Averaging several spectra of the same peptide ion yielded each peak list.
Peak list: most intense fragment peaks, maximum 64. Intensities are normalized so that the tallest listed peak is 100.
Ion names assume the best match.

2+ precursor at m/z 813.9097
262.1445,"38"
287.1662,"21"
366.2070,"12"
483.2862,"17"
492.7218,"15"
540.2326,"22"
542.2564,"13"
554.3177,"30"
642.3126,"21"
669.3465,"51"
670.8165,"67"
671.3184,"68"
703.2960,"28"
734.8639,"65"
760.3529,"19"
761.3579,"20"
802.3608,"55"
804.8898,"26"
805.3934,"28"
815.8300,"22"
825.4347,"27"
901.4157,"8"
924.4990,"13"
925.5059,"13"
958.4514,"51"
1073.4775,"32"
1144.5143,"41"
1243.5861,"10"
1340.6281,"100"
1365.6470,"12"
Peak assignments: y(2) +SR 262.1445 | y(4) +YD 540.2326 | y(5) +Y 703.2960 | y(6) +V 802.3608 | y(7) +V 901.4157 | y(8) +G 958.4514 | y(9) +D 1073.4775 | y(10) +A 1144.5143 | y(11) +V 1243.5861 | y(12) +P 1340.6281 | y(12)++ 670.8165 | y(13)++ +K 734.8639 | b(3) +GTK 287.1662 | b(5) +PV 483.2862 | b(6) +A 554.3177 | b(7) +D 669.3465 | b(9) +GV 825.4347 | b(10) +V 924.4990 | b(13) +YYD 1365.6470 | b(4)-H2O 366.2070 | parent-H2O++ 804.8898 | parent-NH3++ 805.3934 | y(12)++ isotope 671.3184 | b(10) isotope 925.5059
Ranked matches:
#1 GTKPVADGVVYYDSR, almost certain, 99%
Modified residues: none
Chemical formula: C72H111N19O24
Order not fixed by the main ion series: G1-T2, Y12-D13, S14-R15

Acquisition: Taxon: Zea mays. Fragmentation used: CID.